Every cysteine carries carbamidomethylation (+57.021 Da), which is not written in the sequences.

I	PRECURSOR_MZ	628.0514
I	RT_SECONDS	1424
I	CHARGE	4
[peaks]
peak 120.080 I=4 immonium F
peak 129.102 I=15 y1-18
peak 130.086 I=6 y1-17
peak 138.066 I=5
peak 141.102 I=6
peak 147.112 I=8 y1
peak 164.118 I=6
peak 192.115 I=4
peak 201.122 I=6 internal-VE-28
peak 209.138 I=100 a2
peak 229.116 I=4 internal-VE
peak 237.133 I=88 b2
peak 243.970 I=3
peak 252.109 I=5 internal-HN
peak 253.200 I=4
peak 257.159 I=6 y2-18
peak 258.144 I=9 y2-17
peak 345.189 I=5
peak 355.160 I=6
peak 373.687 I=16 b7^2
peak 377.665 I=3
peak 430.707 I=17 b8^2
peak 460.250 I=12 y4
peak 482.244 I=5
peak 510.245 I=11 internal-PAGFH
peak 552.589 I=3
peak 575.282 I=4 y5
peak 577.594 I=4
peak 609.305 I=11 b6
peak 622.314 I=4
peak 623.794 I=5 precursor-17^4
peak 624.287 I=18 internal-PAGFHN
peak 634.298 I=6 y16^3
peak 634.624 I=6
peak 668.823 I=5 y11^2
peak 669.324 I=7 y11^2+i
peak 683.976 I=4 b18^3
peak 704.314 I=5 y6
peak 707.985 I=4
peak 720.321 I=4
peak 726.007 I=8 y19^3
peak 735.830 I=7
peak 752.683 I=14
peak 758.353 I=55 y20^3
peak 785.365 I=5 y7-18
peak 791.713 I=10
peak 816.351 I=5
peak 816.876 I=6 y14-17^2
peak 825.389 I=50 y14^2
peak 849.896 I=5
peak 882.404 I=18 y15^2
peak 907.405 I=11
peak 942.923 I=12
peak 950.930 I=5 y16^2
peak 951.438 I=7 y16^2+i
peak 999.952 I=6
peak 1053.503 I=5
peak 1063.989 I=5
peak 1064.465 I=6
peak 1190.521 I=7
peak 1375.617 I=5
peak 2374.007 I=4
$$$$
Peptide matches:
1. HVPAGFHNPSEDRYVVEDANQK, 90%
Modifications: none
Calculated monoisotopic mass: 2508.1782 Da
Error: -0.7 ppm
Explained intensity: 75%
Cleavages seen: 10 of 21
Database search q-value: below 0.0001
Protein match: Cell division cycle 5-like protein (cdc-5l, G5EFC4)
Residues the ladder does not order: H1-V2, A4-F6, P9-E11, D12-V16, A19-Q21

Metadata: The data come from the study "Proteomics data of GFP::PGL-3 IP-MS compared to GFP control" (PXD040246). The sample analysed here came from Caenorhabditis elegans. Conditions of this sample: material: embryos; treatment: heat stress (26 °C); extract: GFP-Trap immunoprecipitation. Protein digestion was performed with trypsin. Which instrument and fragmentation? Orbitrap Exploris 480 and HCD.